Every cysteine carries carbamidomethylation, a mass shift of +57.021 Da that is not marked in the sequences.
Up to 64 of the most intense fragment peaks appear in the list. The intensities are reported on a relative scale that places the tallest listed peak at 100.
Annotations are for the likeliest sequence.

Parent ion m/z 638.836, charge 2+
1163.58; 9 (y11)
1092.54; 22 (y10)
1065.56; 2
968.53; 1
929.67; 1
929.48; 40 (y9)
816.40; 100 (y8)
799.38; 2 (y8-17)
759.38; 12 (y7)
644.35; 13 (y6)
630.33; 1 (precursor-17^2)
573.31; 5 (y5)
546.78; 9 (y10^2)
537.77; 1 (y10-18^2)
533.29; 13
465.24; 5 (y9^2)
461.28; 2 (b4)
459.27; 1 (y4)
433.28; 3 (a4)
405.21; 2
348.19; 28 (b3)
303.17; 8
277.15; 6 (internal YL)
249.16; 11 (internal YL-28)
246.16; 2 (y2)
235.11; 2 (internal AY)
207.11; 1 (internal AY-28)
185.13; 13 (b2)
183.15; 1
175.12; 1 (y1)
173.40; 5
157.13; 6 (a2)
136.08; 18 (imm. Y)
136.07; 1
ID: IAYLGDANNVAR (confidence 0.99)
PTMs: none | Formula: C55H89N17O18 | Calculated monoisotopic mass: 1275.6571 Da | Matched intensity: 90% | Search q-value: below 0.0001 | Source protein: Ornithine carbamoyltransferase (argF, A0A0D8FQV4) | Residues whose order the peaks leave open: N9-V10

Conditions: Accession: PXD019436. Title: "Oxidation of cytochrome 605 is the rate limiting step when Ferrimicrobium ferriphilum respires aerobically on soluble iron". The sample was prepared from Ferrimicrobium acidiphilum DSM 19497. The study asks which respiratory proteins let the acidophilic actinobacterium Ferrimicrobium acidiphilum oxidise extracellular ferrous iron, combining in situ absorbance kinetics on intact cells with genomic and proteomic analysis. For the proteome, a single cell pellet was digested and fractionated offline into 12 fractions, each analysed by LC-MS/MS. The sample: strain: DSM 19497; material: cells. Cleaved with trypsin. Mass spectrometer: Orbitrap Fusion. Fragmentation method: HCD.